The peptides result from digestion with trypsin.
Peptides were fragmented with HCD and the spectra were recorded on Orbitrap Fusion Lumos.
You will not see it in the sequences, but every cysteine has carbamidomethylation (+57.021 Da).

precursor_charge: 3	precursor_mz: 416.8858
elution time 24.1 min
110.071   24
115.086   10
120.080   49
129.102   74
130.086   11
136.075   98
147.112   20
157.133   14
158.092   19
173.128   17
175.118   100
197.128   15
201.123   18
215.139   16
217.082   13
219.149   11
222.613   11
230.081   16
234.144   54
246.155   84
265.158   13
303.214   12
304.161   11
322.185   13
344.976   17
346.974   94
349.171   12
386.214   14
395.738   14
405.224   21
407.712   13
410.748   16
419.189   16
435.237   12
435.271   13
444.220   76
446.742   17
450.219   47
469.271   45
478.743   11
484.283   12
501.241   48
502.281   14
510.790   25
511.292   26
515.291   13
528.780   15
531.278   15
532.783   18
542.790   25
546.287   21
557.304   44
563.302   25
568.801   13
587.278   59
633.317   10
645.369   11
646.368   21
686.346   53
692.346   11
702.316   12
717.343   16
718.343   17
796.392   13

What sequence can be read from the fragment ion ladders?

A neutral mass of 1247.636 Da follows from the precursor at m/z 416.8858 with charge 3+.

Take water plus a proton (19.018) as the start and read the y series from the C-terminus:
y1 147.112: +128.094 = K
y2 234.144: +87.032 = S
y3 349.171: +115.027 = D
y4 450.219: +101.048 = T
y5 563.302: +113.083 = L/I
y6 692.346: +129.044 = E
What is left from the last y ion to MH+: 556.30 = an unread stretch

b ladder, starting at 1.007 for a proton, read from the N-terminus:
b(n) 444.220: +443.213 = an unread stretch
b(n) 557.304: +113.084 = L/I
b(n) 686.346: +129.042 = E

Reading, N- to C-terminus: <443.213>LELTDSK (unresolved stretches are given as masses). I and L are not distinguished.

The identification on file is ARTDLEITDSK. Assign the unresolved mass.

- ARTD: calculated 443.213, observed 443.213
Total: 1247.636 Da calculated, 1247.636 Da from the precursor.

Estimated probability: 0.99
Assignments: 129.102: y1-H2O, 130.086: y1-NH3, 147.112: y1, 222.613: b4++, 234.144: y2, 349.171: y3, 444.220: b4, 450.219: y4, 557.304: b5, 563.302: y5, 686.346: b6, 692.346: y6